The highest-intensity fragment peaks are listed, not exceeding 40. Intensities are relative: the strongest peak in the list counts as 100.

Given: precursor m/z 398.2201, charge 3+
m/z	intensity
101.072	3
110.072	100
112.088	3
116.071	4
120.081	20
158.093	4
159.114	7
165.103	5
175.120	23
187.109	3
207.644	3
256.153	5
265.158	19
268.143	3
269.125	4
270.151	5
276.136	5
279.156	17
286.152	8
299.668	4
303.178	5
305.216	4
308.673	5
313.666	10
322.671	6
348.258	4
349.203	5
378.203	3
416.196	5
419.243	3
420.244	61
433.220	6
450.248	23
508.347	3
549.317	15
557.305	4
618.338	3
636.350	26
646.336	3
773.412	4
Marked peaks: 175.120: y1, 303.178: y2, 450.248: y3, 549.317: y4, 636.350: y5, 773.412: y6, 420.244: b1, 557.305: b2, 279.156: b2++, 322.671: b3++, 158.093: y1-NH3, 286.152: y2-NH3, 433.220: y3-NH3, 618.338: y5-H2O, 378.203: y6-H2O++, 270.151: b2-H2O++, 313.666: b3-H2O++, 159.114: int. SV-CO, 187.109: int. SV, 276.136: int. FQ, 101.072: Imm-Q, 110.072: Imm-H, 112.088: Imm-R-NH3, 120.081: Imm-F, 305.216: intact tag
Match: [TMTpro]-DHSVFQR - firm, 99%
Elemental formula: C46[13C]7H82N14[15N]2O15
Calculated mass: 1191.6321 Da
Mass error: +5.3 ppm
Bonds covered: 6 of 6
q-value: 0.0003
Observed mass: 1191.638 Da
Stretches of unproven order: none

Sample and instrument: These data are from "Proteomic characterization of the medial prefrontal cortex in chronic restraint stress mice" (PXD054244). The sample was obtained from Mus musculus. Sample details: material: medial prefrontal cortex. Protein cleavage by trypsin. The peptides were measured on Orbitrap Fusion Lumos.